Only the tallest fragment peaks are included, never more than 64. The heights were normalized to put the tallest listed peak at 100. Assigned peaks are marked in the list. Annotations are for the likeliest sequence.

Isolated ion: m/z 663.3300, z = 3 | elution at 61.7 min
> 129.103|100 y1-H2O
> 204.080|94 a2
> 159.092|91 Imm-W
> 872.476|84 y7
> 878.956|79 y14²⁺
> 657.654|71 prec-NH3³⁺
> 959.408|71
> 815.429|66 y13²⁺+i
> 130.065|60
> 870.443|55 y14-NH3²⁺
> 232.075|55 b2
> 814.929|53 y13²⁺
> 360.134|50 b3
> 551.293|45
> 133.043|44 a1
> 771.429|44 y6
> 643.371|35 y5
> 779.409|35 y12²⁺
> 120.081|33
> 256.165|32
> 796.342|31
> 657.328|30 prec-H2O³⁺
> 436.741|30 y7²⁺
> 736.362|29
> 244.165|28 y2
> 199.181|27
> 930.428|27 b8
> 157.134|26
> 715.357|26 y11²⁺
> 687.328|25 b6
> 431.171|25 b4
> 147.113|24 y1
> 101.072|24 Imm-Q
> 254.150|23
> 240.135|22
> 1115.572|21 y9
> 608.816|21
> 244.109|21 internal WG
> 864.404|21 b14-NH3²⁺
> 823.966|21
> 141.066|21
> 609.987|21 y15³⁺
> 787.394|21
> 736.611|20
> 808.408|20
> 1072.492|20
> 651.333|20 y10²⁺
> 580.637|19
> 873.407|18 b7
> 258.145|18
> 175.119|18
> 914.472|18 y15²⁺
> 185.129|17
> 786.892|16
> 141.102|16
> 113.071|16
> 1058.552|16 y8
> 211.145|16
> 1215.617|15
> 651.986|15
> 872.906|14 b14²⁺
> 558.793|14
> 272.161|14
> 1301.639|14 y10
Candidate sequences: {"C[Carbamidomethyl]AQAKQWGWTQGRWPK": 0.99}
Modified residues: carbamidomethylation on C1
Monoisotopic mass: 1986.9635 Da
Precursor mass error: +2.3 ppm
Share of listed intensity explained: 65%
Bond coverage: 13 of 15
Precursor neutral mass: 1986.968 Da
Order not shown by the fragments: G12-W14
Looks chimeric with: AALIYTC[Carbamidomethyl]TVC[Carbamidomethyl]R [z=2] - y1 175.119, b3 256.165, y6 796.342, y7 959.408, y8 1072.492

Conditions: Source species: Homo sapiens. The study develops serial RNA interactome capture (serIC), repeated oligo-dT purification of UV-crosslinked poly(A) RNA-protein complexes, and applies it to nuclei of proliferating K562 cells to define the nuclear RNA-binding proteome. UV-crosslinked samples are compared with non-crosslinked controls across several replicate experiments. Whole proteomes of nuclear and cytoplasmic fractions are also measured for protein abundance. Sample details: strain: K562; material: cytoplasmic fraction; extract: total protein; method: nanoLC-MS/MS Q Exactive Plus, data-dependent; fraction: unfractionated. Digestion enzyme: trypsin. The fragments were produced by HCD.